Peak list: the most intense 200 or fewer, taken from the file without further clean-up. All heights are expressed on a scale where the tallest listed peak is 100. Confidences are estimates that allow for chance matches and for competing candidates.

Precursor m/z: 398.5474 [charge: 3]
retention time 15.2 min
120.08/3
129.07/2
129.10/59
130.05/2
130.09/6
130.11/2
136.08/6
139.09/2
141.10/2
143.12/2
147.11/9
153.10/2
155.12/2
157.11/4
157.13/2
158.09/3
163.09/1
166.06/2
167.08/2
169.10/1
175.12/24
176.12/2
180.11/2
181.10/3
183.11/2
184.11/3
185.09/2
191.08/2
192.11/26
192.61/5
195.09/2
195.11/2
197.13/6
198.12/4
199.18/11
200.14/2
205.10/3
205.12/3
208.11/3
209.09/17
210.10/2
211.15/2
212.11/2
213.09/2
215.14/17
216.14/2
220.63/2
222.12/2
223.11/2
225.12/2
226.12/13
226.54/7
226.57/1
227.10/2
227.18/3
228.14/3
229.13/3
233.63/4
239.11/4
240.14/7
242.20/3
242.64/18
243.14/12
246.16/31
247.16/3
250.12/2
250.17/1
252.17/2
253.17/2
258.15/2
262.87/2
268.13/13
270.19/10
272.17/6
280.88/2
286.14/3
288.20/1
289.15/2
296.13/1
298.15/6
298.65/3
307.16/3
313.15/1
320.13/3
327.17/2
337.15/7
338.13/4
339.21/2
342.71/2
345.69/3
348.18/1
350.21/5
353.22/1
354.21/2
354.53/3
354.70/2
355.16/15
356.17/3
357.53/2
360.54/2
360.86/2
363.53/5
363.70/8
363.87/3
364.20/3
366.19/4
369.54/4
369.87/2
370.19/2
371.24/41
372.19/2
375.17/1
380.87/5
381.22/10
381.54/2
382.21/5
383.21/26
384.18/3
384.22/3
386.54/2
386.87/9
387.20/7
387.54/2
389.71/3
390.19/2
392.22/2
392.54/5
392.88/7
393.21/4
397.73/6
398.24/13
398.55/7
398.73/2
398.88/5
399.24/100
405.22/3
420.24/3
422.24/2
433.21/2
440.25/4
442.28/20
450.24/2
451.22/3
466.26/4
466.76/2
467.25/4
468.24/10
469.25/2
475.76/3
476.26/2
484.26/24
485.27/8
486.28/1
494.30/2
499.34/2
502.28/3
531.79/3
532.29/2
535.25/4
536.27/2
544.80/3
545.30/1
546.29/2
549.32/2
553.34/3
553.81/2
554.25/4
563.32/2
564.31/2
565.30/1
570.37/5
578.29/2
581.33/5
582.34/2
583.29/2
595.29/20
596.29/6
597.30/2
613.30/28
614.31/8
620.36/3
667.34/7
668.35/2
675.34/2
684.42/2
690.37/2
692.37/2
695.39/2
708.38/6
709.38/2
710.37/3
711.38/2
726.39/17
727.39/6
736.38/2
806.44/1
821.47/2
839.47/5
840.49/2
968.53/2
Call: N(-nh3)KEIIETHAR (0.75) or something unlisted (0.25)
Precursor neutral mass: 1192.620 Da
Interpreted peaks: 175.12 y1, 246.16 y2, 383.21 y3, 192.11 y3^2+, 484.26 y4, 242.64 y4^2+, 613.30 y5, 307.16 y5^2+, 726.39 y6, 363.70 y6^2+, 839.47 y7, 420.24 y7^2+, 226.12 b2, 355.16 b3, 468.24 b4, 581.33 b5, 710.37 b6, 157.11 y1-H2O, 158.09 y1-NH3, 229.13 y2-NH3, 366.19 y3-NH3, 466.26 y4-H2O, 233.63 y4-H2O^2+, 595.29 y5-H2O, 298.15 y5-H2O^2+, 708.38 y6-H2O, 821.47 y7-H2O, 475.76 y8-H2O^2+, 208.11 b2-H2O, 209.09 b2-NH3, 337.15 b3-H2O, 338.13 b3-NH3, 450.24 b4-H2O, 451.22 b4-NH3, 563.32 b5-H2O, 198.12 a2, 327.17 a3, 440.25 a4, 392.54 parent-H2O^3+, 398.55 parent^3+, 199.18 int. II-CO, 215.14 int. EI-CO, 225.12 int. EI-H2O, 227.18 int. II, 239.11 int. TH, 240.14 int. KE-H2O, 243.14 int. EI, 258.15 int. KE, 176.12 y1 M+1, 192.61 y3^2+ M+1, 210.10 b2-NH3 M+1, 216.14 int. EI-CO M+1, 247.16 y2 M+1, 364.20 y6^2+ M+1, 392.88 parent-H2O^3+ M+1, 393.21 parent-H2O^3+ M+2, 398.88 parent^3+ M+1, 476.26 y8-H2O^2+ M+1, 485.27 y4 M+1, 614.31 y5 M+1, 709.38 y6-H2O M+1, 711.38 b6 M+1, 727.39 y6 M+1

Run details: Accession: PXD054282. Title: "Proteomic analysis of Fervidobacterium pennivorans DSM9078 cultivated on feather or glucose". Taxon: Fervidobacterium pennivorans DSM 9078. Experimental condition: strain: DSM 9078; genome: CP003260. Digestion was done with trypsin. MS/MS acquired on Orbitrap Exploris 480.